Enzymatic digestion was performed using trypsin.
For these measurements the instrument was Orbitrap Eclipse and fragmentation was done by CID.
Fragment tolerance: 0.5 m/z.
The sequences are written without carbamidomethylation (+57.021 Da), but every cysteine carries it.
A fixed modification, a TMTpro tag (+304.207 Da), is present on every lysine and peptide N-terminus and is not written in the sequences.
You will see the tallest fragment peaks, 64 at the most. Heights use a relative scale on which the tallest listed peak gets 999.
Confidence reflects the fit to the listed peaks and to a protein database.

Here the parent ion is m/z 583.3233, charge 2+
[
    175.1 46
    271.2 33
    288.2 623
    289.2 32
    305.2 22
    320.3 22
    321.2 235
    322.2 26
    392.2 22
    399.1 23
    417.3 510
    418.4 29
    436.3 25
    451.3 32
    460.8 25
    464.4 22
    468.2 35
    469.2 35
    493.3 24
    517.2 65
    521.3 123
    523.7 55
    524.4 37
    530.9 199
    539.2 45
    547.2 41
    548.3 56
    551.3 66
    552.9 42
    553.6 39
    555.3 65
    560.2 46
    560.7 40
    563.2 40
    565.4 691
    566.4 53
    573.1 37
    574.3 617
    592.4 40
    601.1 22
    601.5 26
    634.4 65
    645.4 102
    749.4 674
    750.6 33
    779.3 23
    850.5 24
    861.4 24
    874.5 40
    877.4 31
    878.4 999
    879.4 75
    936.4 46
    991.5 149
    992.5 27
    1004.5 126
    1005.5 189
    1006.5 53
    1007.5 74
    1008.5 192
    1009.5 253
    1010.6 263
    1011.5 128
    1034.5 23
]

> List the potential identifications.
- SEIDEIR (near certain)

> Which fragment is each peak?
175.1 y1+, 288.2 y2+, 417.3 y3+, 645.4 y5+, 392.2 b1+, 521.3 b2+, 634.4 b3+, 749.4 b4+, 878.4 b5+, 991.5 b6+, 271.2 y2-NH3+, 493.3 a2+, 574.3 parent-H2O++, 418.4 y3+ 13C, 750.6 b4+ 13C, 879.4 b5+ 13C, 992.5 b6+ 13C

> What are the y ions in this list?
y1, y2, y3 and y5.

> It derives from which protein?
Uricase (KY5_6544, A0A291QJ10), residues 246 to 252.